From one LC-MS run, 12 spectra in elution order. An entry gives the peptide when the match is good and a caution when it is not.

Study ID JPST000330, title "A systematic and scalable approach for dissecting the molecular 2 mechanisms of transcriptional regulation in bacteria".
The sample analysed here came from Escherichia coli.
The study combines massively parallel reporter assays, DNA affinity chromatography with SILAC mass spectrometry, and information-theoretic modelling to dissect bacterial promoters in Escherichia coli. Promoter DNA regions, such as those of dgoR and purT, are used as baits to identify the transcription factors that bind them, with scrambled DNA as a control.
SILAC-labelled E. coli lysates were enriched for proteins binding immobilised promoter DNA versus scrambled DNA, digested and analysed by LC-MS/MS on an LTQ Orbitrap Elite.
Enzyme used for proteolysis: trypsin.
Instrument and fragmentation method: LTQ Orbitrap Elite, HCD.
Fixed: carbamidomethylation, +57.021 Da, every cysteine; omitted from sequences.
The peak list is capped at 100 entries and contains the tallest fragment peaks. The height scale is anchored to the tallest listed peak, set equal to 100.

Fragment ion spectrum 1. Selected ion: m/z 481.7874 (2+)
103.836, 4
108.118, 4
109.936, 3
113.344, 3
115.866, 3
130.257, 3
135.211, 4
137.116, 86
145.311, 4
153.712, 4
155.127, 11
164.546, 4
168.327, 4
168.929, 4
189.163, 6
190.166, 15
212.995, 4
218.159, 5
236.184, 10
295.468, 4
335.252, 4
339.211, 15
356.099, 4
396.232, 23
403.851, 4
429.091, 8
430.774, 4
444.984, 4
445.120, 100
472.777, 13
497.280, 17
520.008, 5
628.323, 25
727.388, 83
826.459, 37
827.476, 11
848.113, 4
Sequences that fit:
1) K[Label:13C(6)15N(2)]VVMTGPSK[Label:13C(6)15N(2)] [secure, 99%]
Error: +0.1 ppm
Backbone bonds with an ion: 7 of 8
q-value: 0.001
Matched peaks: 137.116 (y1-H2O), 155.127 (y1), 236.184 (b2), 335.252 (b3), 339.211 (y3), 396.232 (y4), 472.777 (parent-H2O++), 497.280 (y5), 628.323 (y6), 727.388 (y7), 826.459 (y8)

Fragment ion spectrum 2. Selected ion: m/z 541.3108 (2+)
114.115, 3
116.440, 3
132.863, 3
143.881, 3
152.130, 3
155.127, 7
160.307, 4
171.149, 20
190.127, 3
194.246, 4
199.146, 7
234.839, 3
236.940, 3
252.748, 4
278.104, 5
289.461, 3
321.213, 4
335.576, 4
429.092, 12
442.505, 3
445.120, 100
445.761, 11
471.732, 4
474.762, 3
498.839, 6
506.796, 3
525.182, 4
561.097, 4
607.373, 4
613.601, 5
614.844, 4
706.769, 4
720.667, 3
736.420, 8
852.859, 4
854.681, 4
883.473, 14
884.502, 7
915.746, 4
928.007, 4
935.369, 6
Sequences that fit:
1) VVFEHITTK[Label:13C(6)15N(2)] [secure, 98%]
Error: +1.1 ppm
Backbone bonds with an ion: 4 of 8
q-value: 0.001
Matched peaks: 155.127 (y1), 171.149 (a2), 199.146 (b2), 607.373 (y5), 736.420 (y6), 883.473 (y7)

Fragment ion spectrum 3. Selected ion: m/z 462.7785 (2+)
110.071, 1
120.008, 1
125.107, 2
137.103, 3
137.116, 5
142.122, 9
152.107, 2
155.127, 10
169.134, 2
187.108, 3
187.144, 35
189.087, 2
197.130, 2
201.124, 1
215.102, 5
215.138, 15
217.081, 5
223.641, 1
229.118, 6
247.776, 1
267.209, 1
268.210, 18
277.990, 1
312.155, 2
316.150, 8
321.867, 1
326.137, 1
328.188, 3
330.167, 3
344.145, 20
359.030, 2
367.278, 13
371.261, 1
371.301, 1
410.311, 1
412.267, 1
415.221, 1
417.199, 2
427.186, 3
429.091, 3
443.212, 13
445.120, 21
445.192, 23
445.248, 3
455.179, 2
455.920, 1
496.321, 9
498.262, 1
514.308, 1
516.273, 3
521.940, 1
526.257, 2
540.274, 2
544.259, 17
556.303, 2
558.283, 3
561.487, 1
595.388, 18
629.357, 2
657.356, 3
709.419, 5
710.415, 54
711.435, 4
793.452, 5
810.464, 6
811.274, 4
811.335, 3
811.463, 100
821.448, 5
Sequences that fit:
1) ITDVEVLK[Label:13C(6)15N(2)] [secure, 99%]
Error: +0.6 ppm
Backbone bonds with an ion: 7 of 7
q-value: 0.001
Matched peaks: 137.116 (y1-H2O), 155.127 (y1), 187.108 (internal DV-CO), 187.144 (a2), 189.087 (internal TD-CO), 197.130 (b2-H2O), 201.124 (internal VE-CO), 215.102 (internal DV), 215.138 (b2), 217.081 (internal TD), 229.118 (internal VE), 268.210 (y2), 312.155 (b3-H2O), 316.150 (internal TDV), 328.188 (internal VEV), 330.167 (b3), 344.145 (internal DVE), 367.278 (y3), 443.212 (internal DVEV), 445.192 (internal TDVE), 496.321 (y4), 595.388 (y5), 710.415 (y6), 793.452 (y7-H2O), 811.463 (y7)

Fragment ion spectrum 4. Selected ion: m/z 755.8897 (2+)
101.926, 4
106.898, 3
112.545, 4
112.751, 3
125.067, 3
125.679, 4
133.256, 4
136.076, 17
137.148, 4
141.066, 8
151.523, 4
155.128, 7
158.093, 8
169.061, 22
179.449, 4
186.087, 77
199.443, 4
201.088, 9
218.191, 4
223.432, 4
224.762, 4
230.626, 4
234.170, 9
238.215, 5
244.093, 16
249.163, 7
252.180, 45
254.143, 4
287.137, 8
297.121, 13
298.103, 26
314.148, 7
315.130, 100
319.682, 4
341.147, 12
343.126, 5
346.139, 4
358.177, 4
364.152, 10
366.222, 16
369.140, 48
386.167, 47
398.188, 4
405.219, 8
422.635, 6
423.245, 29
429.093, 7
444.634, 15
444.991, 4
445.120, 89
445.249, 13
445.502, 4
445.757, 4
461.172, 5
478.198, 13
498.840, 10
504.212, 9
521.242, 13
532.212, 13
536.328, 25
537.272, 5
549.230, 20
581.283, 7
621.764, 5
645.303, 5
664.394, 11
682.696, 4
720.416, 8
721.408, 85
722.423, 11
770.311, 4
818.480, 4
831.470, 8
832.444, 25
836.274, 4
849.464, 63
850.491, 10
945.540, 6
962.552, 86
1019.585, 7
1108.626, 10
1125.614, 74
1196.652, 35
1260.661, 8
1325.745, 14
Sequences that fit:
1) ANEAYLQGQLGNPK[Label:13C(6)15N(2)] [secure, 99%]
Error: -1.2 ppm
Backbone bonds with an ion: 11 of 13
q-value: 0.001
Matched peaks: 136.076 (imm. Y), 155.128 (y1), 158.093 (a2), 169.061 (b2-NH3), 186.087 (b2), 201.088 (internal EA), 234.170 (y2-H2O), 244.093 (internal NE), 252.180 (y2), 287.137 (a3), 297.121 (b3-H2O), 298.103 (b3-NH3), 314.148 (internal QGQ), 315.130 (b3), 346.139 (internal EAY-H2O), 364.152 (internal EAY), 366.222 (y3), 369.140 (b4-NH3), 386.167 (b4), 423.245 (y4), 536.328 (y5), 549.230 (b5), 721.408 (y7), 832.444 (y8-NH3), 849.464 (y8), 962.552 (y9), 1125.614 (y10), 1196.652 (y11)

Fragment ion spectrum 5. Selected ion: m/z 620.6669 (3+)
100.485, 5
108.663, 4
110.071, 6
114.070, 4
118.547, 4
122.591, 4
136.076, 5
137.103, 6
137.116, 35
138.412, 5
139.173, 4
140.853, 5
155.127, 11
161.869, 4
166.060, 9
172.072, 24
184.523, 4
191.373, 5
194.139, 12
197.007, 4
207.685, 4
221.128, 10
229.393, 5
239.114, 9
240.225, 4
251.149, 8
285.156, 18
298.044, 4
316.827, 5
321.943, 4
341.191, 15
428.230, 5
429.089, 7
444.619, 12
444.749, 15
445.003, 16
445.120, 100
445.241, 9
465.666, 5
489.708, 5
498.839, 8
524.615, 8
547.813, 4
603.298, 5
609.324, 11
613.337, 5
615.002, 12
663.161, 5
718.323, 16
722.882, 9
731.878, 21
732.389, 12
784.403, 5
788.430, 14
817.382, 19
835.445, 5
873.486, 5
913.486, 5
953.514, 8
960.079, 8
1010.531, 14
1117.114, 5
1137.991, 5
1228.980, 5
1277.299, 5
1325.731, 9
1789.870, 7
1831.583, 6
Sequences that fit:
1) NGIIHTTIGK[Label:13C(6)15N(2)]VDFDADK[Label:13C(6)15N(2)] [secure, 99%]
Error: +1.6 ppm
Backbone bonds with an ion: 8 of 16
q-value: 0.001
Matched peaks: 110.071 (imm. H), 137.116 (y1-H2O), 155.127 (y1), 172.072 (b2), 285.156 (b3), 341.191 (y3), 445.241 (b9-H2O++), 718.323 (y6), 722.882 (y13-H2O++), 731.878 (y13++), 788.430 (y14++), 817.382 (y7), 873.486 (y16++)

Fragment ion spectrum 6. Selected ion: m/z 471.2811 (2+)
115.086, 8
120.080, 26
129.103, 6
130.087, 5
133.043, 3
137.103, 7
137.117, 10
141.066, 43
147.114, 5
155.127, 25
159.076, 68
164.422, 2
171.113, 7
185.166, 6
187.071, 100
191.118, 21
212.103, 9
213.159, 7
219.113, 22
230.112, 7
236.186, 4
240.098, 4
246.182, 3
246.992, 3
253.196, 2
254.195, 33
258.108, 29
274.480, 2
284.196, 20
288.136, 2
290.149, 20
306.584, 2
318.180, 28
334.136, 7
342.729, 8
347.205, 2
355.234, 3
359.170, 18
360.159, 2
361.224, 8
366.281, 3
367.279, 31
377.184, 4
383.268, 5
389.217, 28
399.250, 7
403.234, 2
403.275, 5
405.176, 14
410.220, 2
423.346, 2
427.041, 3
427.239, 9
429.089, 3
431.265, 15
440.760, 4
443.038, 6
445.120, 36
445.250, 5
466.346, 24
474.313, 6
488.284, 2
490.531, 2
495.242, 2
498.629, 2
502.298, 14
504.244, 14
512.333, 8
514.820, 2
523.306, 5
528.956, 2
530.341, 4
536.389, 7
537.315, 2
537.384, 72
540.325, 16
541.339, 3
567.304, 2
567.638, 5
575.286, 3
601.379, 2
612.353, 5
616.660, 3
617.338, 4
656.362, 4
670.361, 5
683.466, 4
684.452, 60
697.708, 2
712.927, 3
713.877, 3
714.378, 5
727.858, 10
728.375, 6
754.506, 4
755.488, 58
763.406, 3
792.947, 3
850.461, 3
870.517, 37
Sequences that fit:
1) ADAFAVIVK[Label:13C(6)15N(2)] [secure, 99%]
Error: +0.4 ppm
Backbone bonds with an ion: 8 of 8
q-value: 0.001
Matched peaks: 120.080 (imm. F), 137.117 (y1-H2O), 155.127 (y1), 159.076 (a2), 171.113 (internal AV), 185.166 (internal VI-CO), 187.071 (b2), 191.118 (internal AF-CO), 213.159 (internal VI), 219.113 (internal AF), 230.112 (a3), 236.186 (y2-H2O), 240.098 (b3-H2O), 254.195 (y2), 258.108 (b3), 284.196 (internal AVI), 290.149 (internal AFA), 318.180 (internal FAV), 334.136 (internal DAF), 342.729 (y6++), 367.279 (y3), 377.184 (a4), 383.268 (internal AVIV), 389.217 (internal AFAV), 405.176 (b4), 431.265 (internal FAVI), 466.346 (y4), 537.384 (y5), 575.286 (b6), 670.361 (b7-H2O), 684.452 (y6), 755.488 (y7), 870.517 (y8)

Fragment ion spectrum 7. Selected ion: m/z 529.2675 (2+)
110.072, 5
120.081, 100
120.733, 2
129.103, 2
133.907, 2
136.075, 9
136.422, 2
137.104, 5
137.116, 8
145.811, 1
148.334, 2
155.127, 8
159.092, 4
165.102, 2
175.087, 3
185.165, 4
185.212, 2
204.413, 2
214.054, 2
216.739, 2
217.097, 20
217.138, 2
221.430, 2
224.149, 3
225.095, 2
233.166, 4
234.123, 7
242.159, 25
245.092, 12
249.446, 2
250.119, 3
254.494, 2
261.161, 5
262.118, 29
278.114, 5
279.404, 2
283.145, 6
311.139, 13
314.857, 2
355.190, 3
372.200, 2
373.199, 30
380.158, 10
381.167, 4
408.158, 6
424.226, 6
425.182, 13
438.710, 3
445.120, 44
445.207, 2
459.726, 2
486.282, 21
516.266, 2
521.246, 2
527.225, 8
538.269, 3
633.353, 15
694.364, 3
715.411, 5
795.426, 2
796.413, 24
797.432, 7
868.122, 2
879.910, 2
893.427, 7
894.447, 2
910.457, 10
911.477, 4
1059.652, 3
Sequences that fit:
1) FNYFIMSK[Label:13C(6)15N(2)] [secure, 99%]
Error: +1.0 ppm
Backbone bonds with an ion: 7 of 7
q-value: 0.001
Matched peaks: 120.081 (imm. F), 136.075 (imm. Y), 137.116 (y1-H2O), 155.127 (y1), 224.149 (y2-H2O), 233.166 (internal FI-CO), 234.123 (a2), 242.159 (y2), 245.092 (b2-NH3), 250.119 (internal NY-CO), 261.161 (internal FI), 262.118 (b2), 278.114 (internal NY), 283.145 (internal YF-CO), 311.139 (internal YF), 355.190 (y3-H2O), 373.199 (y3), 408.158 (b3-NH3), 424.226 (internal YFI), 425.182 (b3), 486.282 (y4), 538.269 (internal NYFI), 633.353 (y5), 796.413 (y6), 893.427 (y7-NH3), 910.457 (y7)

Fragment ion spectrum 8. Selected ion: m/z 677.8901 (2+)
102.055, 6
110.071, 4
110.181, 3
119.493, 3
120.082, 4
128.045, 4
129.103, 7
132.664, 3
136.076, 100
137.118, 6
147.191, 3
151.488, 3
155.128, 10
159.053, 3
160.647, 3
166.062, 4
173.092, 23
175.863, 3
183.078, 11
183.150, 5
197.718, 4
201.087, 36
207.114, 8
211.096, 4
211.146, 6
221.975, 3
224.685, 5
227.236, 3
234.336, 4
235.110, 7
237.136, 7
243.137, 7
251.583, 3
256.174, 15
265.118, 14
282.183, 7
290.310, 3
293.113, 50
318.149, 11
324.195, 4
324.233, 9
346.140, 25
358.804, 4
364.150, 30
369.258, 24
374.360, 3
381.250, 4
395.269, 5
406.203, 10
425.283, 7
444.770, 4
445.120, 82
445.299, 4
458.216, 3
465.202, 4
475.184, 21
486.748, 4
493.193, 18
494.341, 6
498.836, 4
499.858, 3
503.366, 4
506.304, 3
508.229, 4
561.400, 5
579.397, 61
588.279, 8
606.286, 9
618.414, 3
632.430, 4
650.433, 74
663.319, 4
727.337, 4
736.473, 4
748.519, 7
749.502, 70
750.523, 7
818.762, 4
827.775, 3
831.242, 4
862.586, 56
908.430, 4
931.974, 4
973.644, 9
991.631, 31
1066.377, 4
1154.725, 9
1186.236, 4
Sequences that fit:
1) EAYELVAPILTK[Label:13C(6)15N(2)] [secure, 99%]
Error: +1.6 ppm
Backbone bonds with an ion: 9 of 11
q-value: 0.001
Matched peaks: 102.055 (a1), 136.076 (imm. Y), 137.118 (y1-H2O), 155.128 (y1), 173.092 (a2), 183.078 (b2-H2O), 183.150 (internal PI-CO), 201.087 (b2), 207.114 (internal AY-CO), 211.146 (internal PI), 235.110 (internal AY), 256.174 (y2), 265.118 (internal YE-CO), 282.183 (internal API), 293.113 (internal YE), 346.140 (b3-H2O), 364.150 (b3), 369.258 (y3), 381.250 (internal LVAP), 395.269 (internal APIL), 465.202 (a4), 475.184 (b4-H2O), 493.193 (b4), 579.397 (y5), 650.433 (y6), 749.502 (y7), 862.586 (y8), 991.631 (y9)

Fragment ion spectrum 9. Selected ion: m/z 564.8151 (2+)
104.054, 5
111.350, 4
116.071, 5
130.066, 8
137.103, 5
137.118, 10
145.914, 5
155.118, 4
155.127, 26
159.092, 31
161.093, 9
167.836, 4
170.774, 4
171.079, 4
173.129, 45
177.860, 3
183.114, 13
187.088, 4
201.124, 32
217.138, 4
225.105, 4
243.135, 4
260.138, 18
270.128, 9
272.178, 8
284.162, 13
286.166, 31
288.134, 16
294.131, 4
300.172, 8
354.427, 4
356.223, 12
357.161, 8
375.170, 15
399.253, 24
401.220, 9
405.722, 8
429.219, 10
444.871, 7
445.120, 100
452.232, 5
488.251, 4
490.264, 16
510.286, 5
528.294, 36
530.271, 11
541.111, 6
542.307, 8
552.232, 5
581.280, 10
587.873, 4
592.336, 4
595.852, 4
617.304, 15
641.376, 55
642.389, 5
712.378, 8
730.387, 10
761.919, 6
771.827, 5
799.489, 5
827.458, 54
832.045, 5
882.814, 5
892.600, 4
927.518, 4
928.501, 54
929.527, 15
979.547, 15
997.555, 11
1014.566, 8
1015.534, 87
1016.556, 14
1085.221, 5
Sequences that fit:
1) ISTWLELMK[Label:13C(6)15N(2)] [secure, 99%]
Error: +1.4 ppm
Backbone bonds with an ion: 8 of 8
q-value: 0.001
Matched peaks: 104.054 (imm. M), 137.118 (y1-H2O), 155.127 (y1), 159.092 (imm. W), 173.129 (a2), 183.114 (b2-H2O), 201.124 (b2), 243.135 (internal LE), 260.138 (internal TW-CO), 272.178 (internal WL-CO), 284.162 (b3-H2O), 286.166 (y2), 288.134 (internal TW), 300.172 (internal WL), 375.170 (internal STW), 399.253 (y3), 401.220 (internal TWL), 405.722 (y6-NH3++), 488.251 (b4), 510.286 (y4-H2O), 528.294 (y4), 641.376 (y5), 712.378 (b6-H2O), 730.387 (b6), 827.458 (y6), 928.501 (y7), 1015.534 (y8)

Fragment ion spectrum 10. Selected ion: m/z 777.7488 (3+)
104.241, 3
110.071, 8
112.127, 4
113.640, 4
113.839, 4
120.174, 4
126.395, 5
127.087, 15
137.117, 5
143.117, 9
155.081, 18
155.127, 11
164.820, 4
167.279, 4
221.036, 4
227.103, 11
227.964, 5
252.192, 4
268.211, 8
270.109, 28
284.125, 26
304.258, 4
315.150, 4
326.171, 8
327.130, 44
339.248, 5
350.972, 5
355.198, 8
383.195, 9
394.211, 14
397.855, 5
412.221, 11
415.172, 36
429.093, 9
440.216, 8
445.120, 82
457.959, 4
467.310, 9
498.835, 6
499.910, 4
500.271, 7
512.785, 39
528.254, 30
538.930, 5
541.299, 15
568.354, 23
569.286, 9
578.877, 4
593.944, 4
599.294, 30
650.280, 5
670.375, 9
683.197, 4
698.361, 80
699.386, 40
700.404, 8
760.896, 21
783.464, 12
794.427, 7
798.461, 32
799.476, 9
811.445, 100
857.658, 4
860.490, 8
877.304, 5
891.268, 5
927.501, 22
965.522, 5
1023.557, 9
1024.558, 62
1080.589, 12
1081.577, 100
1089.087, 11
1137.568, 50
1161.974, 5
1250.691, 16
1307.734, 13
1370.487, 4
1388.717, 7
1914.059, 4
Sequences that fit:
1) NYHIAVLPGDGIGPEVMTQALK[Label:13C(6)15N(2)] [secure, 99%]
Error: +2.6 ppm
Backbone bonds with an ion: 17 of 21
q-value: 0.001
Matched peaks: 110.071 (imm. H), 127.087 (internal PG-CO), 137.117 (y1-H2O), 155.081 (internal PG), 155.127 (y1), 227.103 (internal PE), 268.211 (y2), 270.109 (internal PGD), 284.125 (internal GPE), 326.171 (internal PEV), 327.130 (internal PGDG), 339.248 (y3), 383.195 (internal LPGD), 415.172 (b3), 440.216 (internal PGDGI), 467.310 (y4), 512.785 (y9++), 528.254 (b4), 541.299 (y10++), 568.354 (y5), 569.286 (b11++), 599.294 (b5), 698.361 (b6), 699.386 (y6), 760.896 (y15++), 794.427 (b7-NH3), 798.461 (y7), 811.445 (b7), 927.501 (y8), 965.522 (b9), 1024.558 (y9), 1081.577 (y10), 1137.568 (b11)

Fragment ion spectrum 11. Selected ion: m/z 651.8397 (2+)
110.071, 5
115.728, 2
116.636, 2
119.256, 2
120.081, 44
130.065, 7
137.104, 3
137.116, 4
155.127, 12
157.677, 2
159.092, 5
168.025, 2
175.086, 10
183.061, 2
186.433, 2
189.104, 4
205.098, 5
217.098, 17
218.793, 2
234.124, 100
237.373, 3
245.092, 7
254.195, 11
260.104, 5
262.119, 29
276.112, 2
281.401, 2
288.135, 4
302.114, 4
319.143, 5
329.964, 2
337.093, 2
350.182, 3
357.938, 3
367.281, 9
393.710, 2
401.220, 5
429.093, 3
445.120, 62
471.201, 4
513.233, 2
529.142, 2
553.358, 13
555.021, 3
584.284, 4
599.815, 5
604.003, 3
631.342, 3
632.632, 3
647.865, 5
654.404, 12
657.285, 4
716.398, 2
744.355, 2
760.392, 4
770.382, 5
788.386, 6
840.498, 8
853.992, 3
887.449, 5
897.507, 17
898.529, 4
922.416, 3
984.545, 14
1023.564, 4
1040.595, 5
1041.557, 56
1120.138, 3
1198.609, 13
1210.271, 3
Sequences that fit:
1) NFGSGWTWLVK[Label:13C(6)15N(2)] [secure, 99%]
Error: +0.0 ppm
Backbone bonds with an ion: 9 of 10
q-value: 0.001
Matched peaks: 120.081 (imm. F), 137.116 (y1-H2O), 155.127 (y1), 159.092 (imm. W), 205.098 (internal FG), 234.124 (a2), 245.092 (b2-NH3), 254.195 (y2), 262.119 (b2), 288.135 (internal WT), 302.114 (b3-NH3), 319.143 (b3), 367.281 (y3), 401.220 (internal TWL), 553.358 (y4), 654.404 (y5), 840.498 (y6), 897.507 (y7), 984.545 (y8), 1023.564 (y9-H2O), 1041.557 (y9)

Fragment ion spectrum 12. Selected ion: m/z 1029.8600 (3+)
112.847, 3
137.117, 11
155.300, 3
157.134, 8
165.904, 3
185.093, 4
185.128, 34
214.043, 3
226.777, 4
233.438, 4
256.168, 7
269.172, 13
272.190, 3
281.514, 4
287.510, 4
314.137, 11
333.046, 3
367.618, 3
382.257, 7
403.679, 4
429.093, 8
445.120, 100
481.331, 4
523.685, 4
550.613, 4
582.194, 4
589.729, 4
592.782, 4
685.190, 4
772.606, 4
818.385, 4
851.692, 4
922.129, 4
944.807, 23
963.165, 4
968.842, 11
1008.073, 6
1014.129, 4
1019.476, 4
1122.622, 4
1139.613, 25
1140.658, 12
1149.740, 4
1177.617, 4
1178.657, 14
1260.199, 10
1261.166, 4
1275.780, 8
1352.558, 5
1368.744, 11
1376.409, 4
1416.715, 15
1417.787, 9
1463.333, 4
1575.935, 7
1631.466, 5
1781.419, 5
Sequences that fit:
1) LAAPSEYNQVEYFSNVK[Label:13C(6)15N(2)]PDLFADVINK[Label:13C(6)15N(2)] [uncertain, 60%]
Matched peaks: 137.117 (y1-H2O), 157.134 (a2), 185.128 (b2), 256.168 (b3), 269.172 (y2), 314.137 (internal PSE), 382.257 (y3), 481.331 (y4), 1122.622 (y10-NH3), 1139.613 (y10), 1416.715 (y24++)